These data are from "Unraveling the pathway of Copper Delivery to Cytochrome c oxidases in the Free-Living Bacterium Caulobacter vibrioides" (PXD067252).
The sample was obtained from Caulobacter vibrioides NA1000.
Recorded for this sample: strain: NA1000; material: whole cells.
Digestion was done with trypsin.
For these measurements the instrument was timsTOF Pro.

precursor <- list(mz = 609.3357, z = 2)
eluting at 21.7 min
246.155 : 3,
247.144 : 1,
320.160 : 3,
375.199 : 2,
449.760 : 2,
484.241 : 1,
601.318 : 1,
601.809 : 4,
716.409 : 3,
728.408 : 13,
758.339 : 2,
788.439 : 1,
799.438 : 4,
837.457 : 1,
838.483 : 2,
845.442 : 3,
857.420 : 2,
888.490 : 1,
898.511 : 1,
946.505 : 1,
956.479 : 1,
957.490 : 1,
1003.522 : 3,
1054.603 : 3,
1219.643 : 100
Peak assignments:
y7+ 728.408
y8+ +A 799.438
y9+ +V 898.511
y9++ 449.760
y11+ +GV 1054.603
b3+ +YGV 320.160
Candidate: YGVVAPGKVDGR
Assignment confidence: good
Monoisotopic mass: 1216.6564 Da | Cleavages seen: 4 of 11 | Protein: UTP--glucose-1-phosphate uridylyltransferase (CCNA_03752, A0A0H3CCD6) | Precursor neutral mass: 1216.657 Da | Order not shown by the fragments: G2-V3, P6-R12